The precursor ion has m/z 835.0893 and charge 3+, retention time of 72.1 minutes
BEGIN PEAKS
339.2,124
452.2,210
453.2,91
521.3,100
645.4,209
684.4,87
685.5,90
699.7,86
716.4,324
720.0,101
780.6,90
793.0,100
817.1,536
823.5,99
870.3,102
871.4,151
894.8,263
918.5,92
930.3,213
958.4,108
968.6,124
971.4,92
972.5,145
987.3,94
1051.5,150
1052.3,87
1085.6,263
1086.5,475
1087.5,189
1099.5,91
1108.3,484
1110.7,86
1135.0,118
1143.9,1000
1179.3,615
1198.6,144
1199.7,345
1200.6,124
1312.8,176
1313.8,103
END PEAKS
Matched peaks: [(645.4, "y6"), (716.4, "y7 +A"), (958.4, "y9 +EL"), (1110.7, "y21^2"), (968.6, "b10"), (894.8, "b17^2"), (930.3, "b18^2 +A"), (987.3, "b19^2 +D"), (1051.5, "b20^2 +Q"), (1108.3, "b21^2 +L"), (1143.9, "b22^2 +A"), (1179.3, "b23^2 +A")]
Best candidate: AVLGAIDKAEAEDDFELADQLAAK
ID confidence: very likely, 90%
Next best: none found
PTMs: none; Precursor error: -1.2 ppm; Bond coverage: 10 of 23; Species: Butyrivibrio fibrisolvens; Measured neutral mass: 2502.246 Da

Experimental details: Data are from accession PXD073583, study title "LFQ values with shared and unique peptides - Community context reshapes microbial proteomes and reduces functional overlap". Recorded for this sample: medium: YCFA medium. The protease used was trypsin. MS2 fragmentation method: CID. MS2 resolution: low (0.5 m/z tolerance).